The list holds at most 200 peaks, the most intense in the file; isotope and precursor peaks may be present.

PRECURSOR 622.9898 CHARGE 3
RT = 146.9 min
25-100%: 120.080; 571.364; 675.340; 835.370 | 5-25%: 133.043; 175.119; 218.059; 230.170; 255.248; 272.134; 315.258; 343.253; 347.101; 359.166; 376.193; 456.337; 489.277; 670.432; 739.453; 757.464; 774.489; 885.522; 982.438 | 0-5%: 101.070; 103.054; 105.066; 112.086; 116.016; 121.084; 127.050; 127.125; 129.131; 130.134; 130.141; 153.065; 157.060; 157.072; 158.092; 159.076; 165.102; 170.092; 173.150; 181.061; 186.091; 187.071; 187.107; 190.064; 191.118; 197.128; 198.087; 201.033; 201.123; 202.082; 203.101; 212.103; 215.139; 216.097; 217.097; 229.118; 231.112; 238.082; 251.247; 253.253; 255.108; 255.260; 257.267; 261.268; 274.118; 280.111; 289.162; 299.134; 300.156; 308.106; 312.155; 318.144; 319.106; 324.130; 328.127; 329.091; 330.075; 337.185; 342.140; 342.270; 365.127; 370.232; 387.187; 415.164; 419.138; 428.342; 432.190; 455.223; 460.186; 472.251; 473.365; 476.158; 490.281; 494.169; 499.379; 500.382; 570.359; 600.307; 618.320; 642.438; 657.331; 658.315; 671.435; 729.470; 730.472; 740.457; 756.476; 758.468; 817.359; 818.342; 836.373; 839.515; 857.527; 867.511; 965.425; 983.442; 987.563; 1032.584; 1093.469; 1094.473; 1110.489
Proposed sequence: (+229.16)-ILDVSQFC(+57.02)GEISNR (0.99)
Mods: a TMT 6/10/11-plex tag on the N-terminus and carbamidomethylation on C8
Elemental formula: C77[13C]4H132N21[15N]O26S
Error: -1.7 ppm
Matched intensity: 84%
Bonds covered: 13 of 13
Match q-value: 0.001
From protein: ZP domain-containing protein (MGAL_10B092355A, A0A8B6GHH0)
Position in protein: 27-40
Organism: Mytilus galloprovincialis
Specificity: one end was not made by the enzyme
Residues the ladder does not order: none
Peak assignments: [(175.119, "y1"), (289.162, "y2"), (376.193, "y3"), (489.277, "y4"), (618.320, "y5"), (675.340, "y6"), (835.370, "y7"), (982.438, "y8"), (1110.489, "y9"), (343.253, "b1"), (456.337, "b2"), (571.364, "b3"), (670.432, "b4"), (757.464, "b5"), (885.522, "b6"), (1032.584, "b7"), (158.092, "y1-NH3"), (272.134, "y2-NH3"), (359.166, "y3-NH3"), (472.251, "y4-NH3"), (600.307, "y5-H2O"), (657.331, "y6-H2O"), (658.315, "y6-NH3"), (817.359, "y7-H2O"), (818.342, "y7-NH3"), (1093.469, "y9-NH3"), (739.453, "b5-H2O"), (867.511, "b6-H2O"), (315.258, "a1"), (428.342, "a2"), (642.438, "a4"), (729.470, "a5"), (857.527, "a6"), (159.076, "internal GE-CO"), (187.071, "internal GE"), (187.107, "internal VS"), (190.064, "internal C(+57.02)G-CO"), (198.087, "internal SQ-H2O"), (201.123, "internal IS"), (202.082, "internal SN"), (216.097, "internal SQ"), (218.059, "internal C(+57.02)G"), (229.118, "internal LD"), (280.111, "internal FC(+57.02)-CO"), (300.156, "internal GEI"), (308.106, "internal FC(+57.02)"), (329.091, "internal C(+57.02)GE-H2O"), (347.101, "internal C(+57.02)GE"), (365.127, "internal FC(+57.02)G"), (387.187, "internal GEIS"), (460.186, "internal C(+57.02)GEI"), (494.169, "internal FC(+57.02)GE"), (101.070, "immonium Q"), (112.086, "immonium R-NH3"), (120.080, "immonium F"), (133.043, "immonium C(cam)"), (230.170, "tag ion"), (127.125, "tag reporter"), (129.131, "tag reporter"), (130.134, "tag reporter"), (130.141, "tag reporter"), (121.084, "immonium F 13C"), (490.281, "y4 13C"), (671.435, "b4 13C"), (730.472, "a5 13C"), (740.457, "b5-H2O 13C"), (758.468, "b5 13C"), (836.373, "y7 13C"), (983.442, "y8 13C"), (1094.473, "y9-NH3 13C")]

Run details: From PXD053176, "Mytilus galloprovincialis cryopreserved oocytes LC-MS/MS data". The analysed material came from Mytilus galloprovincialis. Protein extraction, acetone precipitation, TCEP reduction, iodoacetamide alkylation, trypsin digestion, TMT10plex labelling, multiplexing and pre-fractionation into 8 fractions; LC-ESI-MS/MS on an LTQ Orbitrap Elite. Recorded for this sample: material: oocytes; multiplexed conditions: seawater control, DMSO 1.5 M, ethylene glycol 1.5 M, each cryoprotectant with flash freezing or monitored slow freezing; fraction: 5. Proteins were subjected to digestion with trypsin. MS used: LTQ Orbitrap Elite.